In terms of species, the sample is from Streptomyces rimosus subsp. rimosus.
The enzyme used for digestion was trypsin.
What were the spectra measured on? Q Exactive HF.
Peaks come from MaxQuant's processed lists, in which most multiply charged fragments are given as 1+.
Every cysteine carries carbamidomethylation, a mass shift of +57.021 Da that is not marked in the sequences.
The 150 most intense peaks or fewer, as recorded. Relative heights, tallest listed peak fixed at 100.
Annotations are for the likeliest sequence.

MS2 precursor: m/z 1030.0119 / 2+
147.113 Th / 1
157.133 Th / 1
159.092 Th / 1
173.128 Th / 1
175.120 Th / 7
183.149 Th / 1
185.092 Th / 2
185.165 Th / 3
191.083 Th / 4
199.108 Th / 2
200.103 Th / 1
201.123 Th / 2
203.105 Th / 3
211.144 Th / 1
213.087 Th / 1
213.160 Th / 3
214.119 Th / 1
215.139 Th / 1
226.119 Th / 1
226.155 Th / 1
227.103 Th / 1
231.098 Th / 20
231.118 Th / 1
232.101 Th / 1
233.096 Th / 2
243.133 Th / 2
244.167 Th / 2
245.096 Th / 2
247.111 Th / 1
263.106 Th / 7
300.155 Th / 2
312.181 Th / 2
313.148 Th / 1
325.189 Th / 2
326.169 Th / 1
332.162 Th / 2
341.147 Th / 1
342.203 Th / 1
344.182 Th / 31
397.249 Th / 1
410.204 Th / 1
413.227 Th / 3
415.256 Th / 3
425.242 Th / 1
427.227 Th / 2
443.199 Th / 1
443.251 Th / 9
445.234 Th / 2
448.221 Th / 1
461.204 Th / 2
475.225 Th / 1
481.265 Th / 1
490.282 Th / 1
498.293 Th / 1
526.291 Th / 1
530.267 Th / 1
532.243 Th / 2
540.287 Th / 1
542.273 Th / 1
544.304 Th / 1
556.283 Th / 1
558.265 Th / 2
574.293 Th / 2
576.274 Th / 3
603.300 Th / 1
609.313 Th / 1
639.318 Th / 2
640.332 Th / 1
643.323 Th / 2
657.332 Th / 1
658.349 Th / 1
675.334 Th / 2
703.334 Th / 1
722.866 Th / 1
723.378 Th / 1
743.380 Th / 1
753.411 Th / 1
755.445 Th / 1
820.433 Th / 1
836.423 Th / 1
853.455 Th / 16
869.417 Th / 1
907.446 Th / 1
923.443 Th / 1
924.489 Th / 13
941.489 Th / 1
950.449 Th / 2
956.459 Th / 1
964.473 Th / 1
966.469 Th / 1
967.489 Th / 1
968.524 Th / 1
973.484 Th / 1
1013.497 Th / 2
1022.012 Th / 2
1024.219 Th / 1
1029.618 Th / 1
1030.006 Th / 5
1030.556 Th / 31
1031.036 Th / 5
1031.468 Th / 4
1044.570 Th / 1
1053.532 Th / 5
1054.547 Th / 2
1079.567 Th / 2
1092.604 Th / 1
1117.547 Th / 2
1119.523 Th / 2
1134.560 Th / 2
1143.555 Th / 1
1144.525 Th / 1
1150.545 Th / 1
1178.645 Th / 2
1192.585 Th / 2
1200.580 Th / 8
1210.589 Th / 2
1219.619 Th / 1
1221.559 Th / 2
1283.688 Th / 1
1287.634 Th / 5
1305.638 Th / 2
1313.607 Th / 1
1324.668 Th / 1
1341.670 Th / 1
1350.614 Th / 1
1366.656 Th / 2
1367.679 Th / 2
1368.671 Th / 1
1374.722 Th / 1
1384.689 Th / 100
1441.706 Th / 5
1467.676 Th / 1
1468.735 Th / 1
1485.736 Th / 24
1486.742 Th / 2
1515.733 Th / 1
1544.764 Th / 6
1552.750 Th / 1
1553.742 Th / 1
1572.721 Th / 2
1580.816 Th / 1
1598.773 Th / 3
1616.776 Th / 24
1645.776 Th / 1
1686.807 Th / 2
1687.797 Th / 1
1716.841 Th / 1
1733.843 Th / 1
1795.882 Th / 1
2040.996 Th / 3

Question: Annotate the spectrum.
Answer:
  175.120 y1
  183.149 internal PL-CO
  185.092 internal PS
  185.165 internal LV-CO
  199.108 internal TP
  203.105 a2
  211.144 internal PL
  213.087 b2-H2O
  213.160 internal LV
  215.139 internal LT
  231.098 b2
  231.118 internal VM
  232.101 b2 isotope
  233.096 internal MT
  243.133 internal EL
  312.181 y2
  326.169 b3-H2O
  332.162 internal VMT
  342.203 internal ELV
  344.182 b3
  413.227 y3
  415.256 a4
  425.242 b4-H2O
  443.251 b4
  445.234 internal LTET
  461.204 internal PSFE
  532.243 internal PSFEA
  542.273 y4
  556.283 b5-H2O
  574.293 b5
  643.323 y5
  657.332 b6-H2O
  675.334 b6
  836.423 y7-NH3
  853.455 y7
  924.489 y8
  1053.532 y9
  1287.634 y11
  1384.689 y12
  1485.736 y13
  1486.742 y13 isotope
  1598.773 y14-H2O
  1616.776 y14

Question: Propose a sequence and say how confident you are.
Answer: TELVMTPSFEAPLTETHR - near certain, 99%

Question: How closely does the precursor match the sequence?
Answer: The calculated m/z is 1030.0119, so the error is 0.0 ppm.

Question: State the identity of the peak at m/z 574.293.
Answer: Identity of m/z 574.293: b5 - the first 5 residues (TELVM), charge 1+.

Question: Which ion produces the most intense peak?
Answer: The peak at m/z 1384.689 is y12: the last 12 residues (PSFEAPLTETHR), charge 1+.

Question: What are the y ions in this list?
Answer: y1, y2, y3, y4, y5, y7, y8, y9, y11, y12, y13 and y14.